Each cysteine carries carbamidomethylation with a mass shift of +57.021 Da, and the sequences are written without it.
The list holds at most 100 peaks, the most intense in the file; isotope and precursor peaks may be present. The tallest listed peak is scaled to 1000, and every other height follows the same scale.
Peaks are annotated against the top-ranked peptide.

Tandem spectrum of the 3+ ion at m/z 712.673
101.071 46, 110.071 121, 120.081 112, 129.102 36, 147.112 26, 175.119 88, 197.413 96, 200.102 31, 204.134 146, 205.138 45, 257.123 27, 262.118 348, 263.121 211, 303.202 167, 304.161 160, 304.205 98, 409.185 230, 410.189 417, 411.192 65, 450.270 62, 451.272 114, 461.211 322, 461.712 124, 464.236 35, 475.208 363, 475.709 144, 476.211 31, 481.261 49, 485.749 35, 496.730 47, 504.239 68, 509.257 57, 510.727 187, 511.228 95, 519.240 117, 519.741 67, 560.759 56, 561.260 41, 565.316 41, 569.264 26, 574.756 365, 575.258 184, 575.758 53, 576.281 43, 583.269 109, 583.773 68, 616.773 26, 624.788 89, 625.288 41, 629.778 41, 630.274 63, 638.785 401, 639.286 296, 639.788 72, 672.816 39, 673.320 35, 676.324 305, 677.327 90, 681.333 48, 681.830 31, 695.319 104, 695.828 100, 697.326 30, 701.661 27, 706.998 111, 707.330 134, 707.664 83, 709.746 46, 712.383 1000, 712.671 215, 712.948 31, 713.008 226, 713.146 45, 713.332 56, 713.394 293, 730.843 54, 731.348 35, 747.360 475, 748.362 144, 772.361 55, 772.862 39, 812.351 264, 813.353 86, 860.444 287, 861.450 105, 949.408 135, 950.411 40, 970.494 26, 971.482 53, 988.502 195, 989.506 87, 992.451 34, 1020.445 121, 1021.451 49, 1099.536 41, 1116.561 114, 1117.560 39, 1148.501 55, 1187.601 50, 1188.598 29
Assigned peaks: 175.119 y1 +R, 304.161 y2 +E, 504.239 y4 +AE, 676.324 y6 +TA, 747.360 y7 +A, 860.444 y8 +L, 988.502 y9 +Q, 1116.561 y10 +Q, 1187.601 y11 +A, 569.264 b5, 697.326 b6 +Q, 812.351 b7 +D, 949.408 b8 +H, 475.208 b8(2+), 1020.445 b9 +A, 510.727 b9(2+), 1148.501 b10 +Q, 574.756 b10(2+), 638.785 b11(2+) +Q, 730.843 b13(2+) +LA, 970.494 y9-18, 971.482 y9-17, 485.749 y9-18(2+), 1099.536 y10-17, 629.778 b11-18(2+), 630.274 b11-17(2+), 772.361 b14-18(2+), 992.451 a9, 706.998 parent-17(3+), 712.671 parent(3+), 200.102 int AQ, 257.123 int QQ, 101.071 imm. Q, 110.071 imm. H, 475.709 b8(2+) iso1, 476.211 b8(2+) iso2, 511.228 b9(2+) iso1, 575.258 b10(2+) iso1, 575.758 b10(2+) iso2, 639.286 b11(2+) iso1, 639.788 b11(2+) iso2, 677.327 y6 iso1, 707.330 parent-17(3+) iso1, 707.664 parent-17(3+) iso2, 713.008 parent(3+) iso1, 731.348 b13(2+) iso1, 748.362 y7 iso1, 772.862 b14-18(2+) iso1, 813.353 b7 iso1, 861.450 y8 iso1, 950.411 b8 iso1, 989.506 y9 iso1, 1021.451 b9 iso1, 1117.560 y10 iso1, 1188.598 y11 iso1
Match: [Gln->pyro-Glu]-QEATRQDHAQQLATAAEER, probability 0.99
PTMs: cyclisation to pyroglutamate on the N-terminus; Calculated monoisotopic mass: 2134.9992 Da; Organism: Homo sapiens; Measured neutral mass: 2134.997 Da; Residues whose order the peaks leave open: Q1-R5, T14-A15, A16-E17

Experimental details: organism=Homo sapiens. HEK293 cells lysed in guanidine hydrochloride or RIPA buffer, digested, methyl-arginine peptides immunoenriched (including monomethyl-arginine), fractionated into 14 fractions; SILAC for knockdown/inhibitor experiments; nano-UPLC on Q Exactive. Sample conditions: strain: HEK293; material: cells; extract: total proteome; method: SILAC labelling; fraction: 08. The peptides result from digestion with trypsin. Note that fragmentation was by HCD.